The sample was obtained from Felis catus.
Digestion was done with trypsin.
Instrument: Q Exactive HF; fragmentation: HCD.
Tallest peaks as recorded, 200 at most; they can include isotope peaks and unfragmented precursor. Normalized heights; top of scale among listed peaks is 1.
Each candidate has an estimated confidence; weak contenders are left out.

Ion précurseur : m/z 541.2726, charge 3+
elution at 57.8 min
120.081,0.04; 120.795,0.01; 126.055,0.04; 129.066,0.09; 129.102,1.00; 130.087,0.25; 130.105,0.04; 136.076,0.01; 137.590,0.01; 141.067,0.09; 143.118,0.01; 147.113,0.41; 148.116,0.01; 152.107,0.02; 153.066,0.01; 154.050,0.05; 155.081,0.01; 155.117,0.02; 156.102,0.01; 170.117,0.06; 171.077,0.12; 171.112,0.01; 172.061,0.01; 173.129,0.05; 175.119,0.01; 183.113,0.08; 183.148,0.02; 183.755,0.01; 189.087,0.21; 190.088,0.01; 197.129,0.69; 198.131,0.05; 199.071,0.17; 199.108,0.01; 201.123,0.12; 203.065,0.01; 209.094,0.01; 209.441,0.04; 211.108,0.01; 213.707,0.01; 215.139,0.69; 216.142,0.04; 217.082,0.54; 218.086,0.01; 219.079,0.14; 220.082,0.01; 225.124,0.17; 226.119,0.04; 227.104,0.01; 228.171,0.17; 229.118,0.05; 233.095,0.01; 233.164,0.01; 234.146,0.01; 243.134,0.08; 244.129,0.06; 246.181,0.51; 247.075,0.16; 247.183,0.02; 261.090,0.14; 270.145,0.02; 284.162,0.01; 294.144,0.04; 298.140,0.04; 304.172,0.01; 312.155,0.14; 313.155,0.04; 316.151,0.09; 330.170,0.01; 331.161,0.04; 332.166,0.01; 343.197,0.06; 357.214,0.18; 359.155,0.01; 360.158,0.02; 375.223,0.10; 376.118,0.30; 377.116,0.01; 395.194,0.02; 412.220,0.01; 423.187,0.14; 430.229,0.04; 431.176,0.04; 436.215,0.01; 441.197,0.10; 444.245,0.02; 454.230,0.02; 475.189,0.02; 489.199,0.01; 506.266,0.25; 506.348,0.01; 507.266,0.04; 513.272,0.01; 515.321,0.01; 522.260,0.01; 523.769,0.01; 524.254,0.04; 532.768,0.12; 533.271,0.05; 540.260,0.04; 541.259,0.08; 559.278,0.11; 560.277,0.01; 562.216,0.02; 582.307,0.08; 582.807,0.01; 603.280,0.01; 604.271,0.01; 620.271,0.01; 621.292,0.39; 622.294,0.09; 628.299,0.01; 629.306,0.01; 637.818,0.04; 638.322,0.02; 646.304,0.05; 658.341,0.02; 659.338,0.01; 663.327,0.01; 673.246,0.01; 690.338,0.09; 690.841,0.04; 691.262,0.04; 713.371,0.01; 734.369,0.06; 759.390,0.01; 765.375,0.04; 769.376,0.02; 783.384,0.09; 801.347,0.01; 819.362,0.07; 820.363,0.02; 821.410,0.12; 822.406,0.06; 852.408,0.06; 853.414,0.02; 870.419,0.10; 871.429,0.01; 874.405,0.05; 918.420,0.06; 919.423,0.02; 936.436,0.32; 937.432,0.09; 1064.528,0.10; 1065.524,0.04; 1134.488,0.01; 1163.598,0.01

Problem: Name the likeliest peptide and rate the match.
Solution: ELSEVKDSLDMEVK (confidence 0.99)

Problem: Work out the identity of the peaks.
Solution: 129.10 -> y1-H2O; 130.09 -> y1-NH3; 130.11 -> y1-H2O iso1; 147.11 -> y1; 148.12 -> y1 iso1; 173.13 -> int LS-CO; 183.11 -> int LS-H2O; 189.09 -> int SE-CO; 199.07 -> int SE-H2O; 201.12 -> int LS; 203.07 -> int DS; 211.11 -> int EV-H2O; 215.14 -> a2; 216.14 -> a2 iso1; 217.08 -> int SE; 218.09 -> int SE iso1; 219.08 -> int DM-CO; 220.08 -> int DM-CO iso1; 225.12 -> b2-H2O; 228.17 -> y2-H2O; 229.12 -> int EV; 233.10 -> int ME-CO; 243.13 -> b2; 244.13 -> int KD; 246.18 -> y2; 247.08 -> int DM; 247.18 -> y2 iso1; 261.09 -> int ME; 298.14 -> int SEV-H2O; 312.16 -> b3-H2O; 316.15 -> int SEV; 330.17 -> b3; 331.16 -> int KDS; 332.17 -> int KDS iso1; 343.20 -> int VKD; 357.21 -> y3-H2O; 360.16 -> int LDM; 375.22 -> y3; 376.12 -> int DME; 430.23 -> int VKDS; 431.18 -> int DSLD; 441.20 -> b4-H2O; 444.25 -> int SEVK; 475.19 -> int DMEV; 489.20 -> int LDME; 506.27 -> y4; 507.27 -> y4 iso1; 523.77 -> y9-H2O++; 524.25 -> y9-NH3++; 532.77 -> y9++; 533.27 -> y9++ iso1; 582.31 -> y10++; 582.81 -> y10++ iso1; 603.28 -> y5-H2O; 604.27 -> y5-NH3; 621.29 -> y5; 622.29 -> y5 iso1; 637.82 -> y11-H2O++; 638.32 -> y11-H2O++ iso1; 690.34 -> y12++; 690.84 -> y12++ iso1; 734.37 -> y6; 783.38 -> b7-H2O; 821.41 -> y7; 822.41 -> y7 iso1; 870.42 -> b8-H2O; 871.43 -> b8-H2O iso1; 918.42 -> y8-H2O; 919.42 -> y8-H2O iso1; 936.44 -> y8; 937.43 -> y8 iso1; 1064.53 -> y9; 1065.52 -> y9 iso1; 1163.60 -> y10

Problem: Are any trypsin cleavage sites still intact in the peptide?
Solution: It contains 1, located after K6.

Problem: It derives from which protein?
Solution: BAR domain-containing protein (SH3GL2, A0ABI7Y6G9), residues 123 to 136.